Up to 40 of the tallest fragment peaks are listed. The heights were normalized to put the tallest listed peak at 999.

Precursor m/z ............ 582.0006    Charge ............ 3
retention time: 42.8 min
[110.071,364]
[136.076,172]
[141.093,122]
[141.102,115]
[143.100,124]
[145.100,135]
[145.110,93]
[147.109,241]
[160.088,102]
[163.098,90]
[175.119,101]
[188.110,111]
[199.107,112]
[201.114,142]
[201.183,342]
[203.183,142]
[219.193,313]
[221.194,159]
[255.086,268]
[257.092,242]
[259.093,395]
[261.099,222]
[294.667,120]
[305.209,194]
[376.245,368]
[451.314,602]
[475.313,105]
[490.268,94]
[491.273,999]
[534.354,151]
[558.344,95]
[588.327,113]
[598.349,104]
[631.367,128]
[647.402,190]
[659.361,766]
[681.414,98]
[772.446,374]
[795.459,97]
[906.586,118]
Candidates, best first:
  [iTRAQ8plex]-ADPAILNFM[Oxidation]K[iTRAQ8plex] (0.99)
PTMs: an iTRAQ 8-plex tag on the N-terminus, oxidation on M9 and an iTRAQ 8-plex tag on K10 | Chemical formula: C65[13C]14H130N18[15N]2O21S | Calculated mass: 1742.9851 Da | Matched intensity: 44% | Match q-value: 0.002
Peak identities: 305.209 whole tag | 376.245 b1 | 451.314 y1 | 491.273 b2 | 534.354 y2-64 | 588.327 b3 | 598.349 y2 | 631.367 a4 | 659.361 b4 | 772.446 b5 | 795.459 y4-64

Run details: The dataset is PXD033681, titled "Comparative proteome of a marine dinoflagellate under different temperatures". The specimen is from Prorocentrum donghaiense. Sample conditions: material: cells; medium: K medium in filtered seawater (30 psu); itraq mix: 19, 22, 25 and 28 °C, two biological replicates each. The protease here was trypsin. Spectra were recorded on Q Exactive using HCD fragmentation.